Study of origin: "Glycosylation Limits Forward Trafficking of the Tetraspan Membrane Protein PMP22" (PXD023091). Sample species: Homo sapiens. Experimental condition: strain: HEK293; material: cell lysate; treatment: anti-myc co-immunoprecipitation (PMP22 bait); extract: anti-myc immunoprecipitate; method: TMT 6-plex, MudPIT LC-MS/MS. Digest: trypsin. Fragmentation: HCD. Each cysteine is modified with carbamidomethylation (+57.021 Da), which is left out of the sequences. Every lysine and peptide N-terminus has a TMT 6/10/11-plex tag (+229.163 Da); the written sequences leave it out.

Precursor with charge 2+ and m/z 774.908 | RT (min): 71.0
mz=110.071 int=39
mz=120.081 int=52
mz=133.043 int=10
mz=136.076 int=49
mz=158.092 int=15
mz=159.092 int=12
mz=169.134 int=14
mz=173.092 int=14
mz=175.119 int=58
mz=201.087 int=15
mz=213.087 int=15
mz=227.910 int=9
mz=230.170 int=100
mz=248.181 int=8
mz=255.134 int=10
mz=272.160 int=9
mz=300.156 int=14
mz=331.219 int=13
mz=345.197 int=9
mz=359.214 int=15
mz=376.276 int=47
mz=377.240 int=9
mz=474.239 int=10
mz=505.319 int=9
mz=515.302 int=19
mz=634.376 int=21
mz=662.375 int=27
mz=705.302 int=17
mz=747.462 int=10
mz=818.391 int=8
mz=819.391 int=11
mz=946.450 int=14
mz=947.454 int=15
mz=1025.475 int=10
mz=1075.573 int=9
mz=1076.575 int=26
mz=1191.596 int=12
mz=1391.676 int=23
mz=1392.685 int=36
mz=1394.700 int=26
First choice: EDCALQLMLAR
Confidence: very strong, 99%
Explained intensity: 34%
Bond coverage: 6 of 10
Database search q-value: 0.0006
From protein: Pericentrin (PCNT, O95613)
Peak identities:
175.119	y1
1075.573	y9
359.214	b1
474.239	b2
705.302	b4
818.391	b5
946.450	b6
158.092	y1-NH3
331.219	a1
133.043	immonium C(cam)
230.170	cleaved tag
947.454	b6 13C